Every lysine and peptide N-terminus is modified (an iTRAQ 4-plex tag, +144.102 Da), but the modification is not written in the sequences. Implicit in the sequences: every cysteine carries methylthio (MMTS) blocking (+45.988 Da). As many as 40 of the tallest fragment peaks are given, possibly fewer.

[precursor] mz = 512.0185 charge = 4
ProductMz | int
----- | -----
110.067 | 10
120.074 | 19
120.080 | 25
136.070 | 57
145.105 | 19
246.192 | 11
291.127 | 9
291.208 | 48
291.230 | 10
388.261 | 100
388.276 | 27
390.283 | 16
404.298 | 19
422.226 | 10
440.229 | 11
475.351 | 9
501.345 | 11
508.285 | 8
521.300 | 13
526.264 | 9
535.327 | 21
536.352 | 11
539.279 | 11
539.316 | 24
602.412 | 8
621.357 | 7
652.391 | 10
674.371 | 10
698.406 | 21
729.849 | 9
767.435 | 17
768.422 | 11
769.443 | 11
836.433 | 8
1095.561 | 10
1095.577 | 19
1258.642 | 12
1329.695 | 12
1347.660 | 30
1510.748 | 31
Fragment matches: 388.261 = y2+; 1510.748 = b13+; 1347.660 = b12+; 120.080 = F immonium; 539.316 = b4+; 698.406 = y4+; 535.327 = y3+; 521.300 = b4-H2O+; 1258.642 = b11-H2O+; 440.229 = b3+; 769.443 = y5+; 422.226 = b3-H2O+; 652.391 = b5+; 1095.561 = b10-H2O+; 836.433 = b7-H2O+
Best match: HGTVLDSGTTYAYFPK
Probability: 90%
Next best: none found
Mods: only the fixed ones; Elemental formula: C89[13C]6H141N21[15N]2O27; Monoisotopic mass: 2044.0509 Da; Intensity explained: 46%; Residues whose order the peaks leave open: H1-T3, D6-Y11, P15-K16

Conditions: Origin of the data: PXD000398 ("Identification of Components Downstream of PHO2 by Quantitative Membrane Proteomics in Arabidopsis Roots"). Species of origin: Arabidopsis thaliana. Experimental condition: material: root; fraction: SCX fraction 48. enzyme=trypsin. Note that the instrument was TripleTOF 5600.